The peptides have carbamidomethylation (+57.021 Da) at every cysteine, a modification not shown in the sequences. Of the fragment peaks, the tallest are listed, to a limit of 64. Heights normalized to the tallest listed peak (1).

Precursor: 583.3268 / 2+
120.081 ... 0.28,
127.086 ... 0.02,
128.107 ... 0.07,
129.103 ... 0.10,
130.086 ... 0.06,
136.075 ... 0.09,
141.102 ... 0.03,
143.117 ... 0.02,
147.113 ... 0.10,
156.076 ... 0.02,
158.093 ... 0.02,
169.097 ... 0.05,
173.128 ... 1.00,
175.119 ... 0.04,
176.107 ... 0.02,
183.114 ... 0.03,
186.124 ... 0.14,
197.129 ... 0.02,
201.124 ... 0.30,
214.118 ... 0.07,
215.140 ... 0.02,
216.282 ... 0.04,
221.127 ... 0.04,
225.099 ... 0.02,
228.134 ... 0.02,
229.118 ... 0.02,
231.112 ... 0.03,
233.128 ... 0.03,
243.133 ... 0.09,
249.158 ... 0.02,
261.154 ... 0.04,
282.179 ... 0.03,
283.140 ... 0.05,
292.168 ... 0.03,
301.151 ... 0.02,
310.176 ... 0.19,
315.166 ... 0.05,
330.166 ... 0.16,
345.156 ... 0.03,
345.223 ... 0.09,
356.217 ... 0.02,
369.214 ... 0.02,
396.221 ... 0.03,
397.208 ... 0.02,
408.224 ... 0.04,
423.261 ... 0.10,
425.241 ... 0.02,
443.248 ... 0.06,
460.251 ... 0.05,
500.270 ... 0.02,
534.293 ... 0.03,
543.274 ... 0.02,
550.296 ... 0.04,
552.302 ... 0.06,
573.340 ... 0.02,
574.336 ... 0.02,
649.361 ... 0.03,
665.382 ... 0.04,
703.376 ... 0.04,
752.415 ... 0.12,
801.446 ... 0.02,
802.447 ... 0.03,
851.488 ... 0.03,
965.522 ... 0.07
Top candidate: SLNVSLELYK (confidence 0.99)
Theoretical neutral mass: 1164.6390 Da; Precursor error: +0.0 ppm; Share of listed intensity explained: 70%; From protein: Xaa-Pro aminopeptidase (pepP, B4F0P2); Location: 294-303; Organism: Proteus mirabilis; Observed mass: 1164.639 Da; Order taken from the database: S1-L2
Fragment matches:
120.081 ... 0.28 unassigned,
127.086 ... 0.02 unassigned,
128.107 ... 0.07 unassigned,
129.103 ... 0.10 y1-H2O,
130.086 ... 0.06 y1-NH3,
136.075 ... 0.09 Imm-Y,
141.102 ... 0.03 unassigned,
143.117 ... 0.02 unassigned,
147.113 ... 0.10 y1,
156.076 ... 0.02 unassigned,
158.093 ... 0.02 unassigned,
169.097 ... 0.05 unassigned,
173.128 ... 1.00 a2,
175.119 ... 0.04 unassigned,
176.107 ... 0.02 unassigned,
183.114 ... 0.03 b2-H2O,
186.124 ... 0.14 internal NV-CO,
197.129 ... 0.02 unassigned,
201.124 ... 0.30 b2,
214.118 ... 0.07 internal NV,
215.140 ... 0.02 internal LE-CO,
216.282 ... 0.04 unassigned,
221.127 ... 0.04 unassigned,
225.099 ... 0.02 unassigned,
228.134 ... 0.02 internal LN,
229.118 ... 0.02 unassigned,
231.112 ... 0.03 unassigned,
233.128 ... 0.03 unassigned,
243.133 ... 0.09 internal LE,
249.158 ... 0.02 unassigned,
261.154 ... 0.04 unassigned,
282.179 ... 0.03 unassigned,
283.140 ... 0.05 internal NVS-H2O,
292.168 ... 0.03 y2-H2O,
301.151 ... 0.02 internal NVS,
310.176 ... 0.19 y2,
315.166 ... 0.05 b3,
330.166 ... 0.16 internal SLE,
345.156 ... 0.03 unassigned,
345.223 ... 0.09 unassigned,
356.217 ... 0.02 internal LEL,
369.214 ... 0.02 unassigned,
396.221 ... 0.03 b4-H2O,
397.208 ... 0.02 b4-NH3,
408.224 ... 0.04 unassigned,
423.261 ... 0.10 y3,
425.241 ... 0.02 unassigned,
443.248 ... 0.06 internal SLEL,
460.251 ... 0.05 unassigned,
500.270 ... 0.02 unassigned,
534.293 ... 0.03 y4-H2O,
543.274 ... 0.02 unassigned,
550.296 ... 0.04 unassigned,
552.302 ... 0.06 y4,
573.340 ... 0.02 unassigned,
574.336 ... 0.02 unassigned,
649.361 ... 0.03 unassigned,
665.382 ... 0.04 y5,
703.376 ... 0.04 unassigned,
752.415 ... 0.12 y6,
801.446 ... 0.02 unassigned,
802.447 ... 0.03 unassigned,
851.488 ... 0.03 y7,
965.522 ... 0.07 y8

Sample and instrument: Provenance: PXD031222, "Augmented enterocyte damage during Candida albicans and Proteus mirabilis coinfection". Organisms in this study: Candida albicans and Proteus mirabilis HI4320. Sample details: strain: HI4320; medium: KBM cell culture medium; treatment: none (unconditioned medium); time: 5 h. The peptides result from digestion with trypsin. Instrument for these spectra: Q Exactive HF.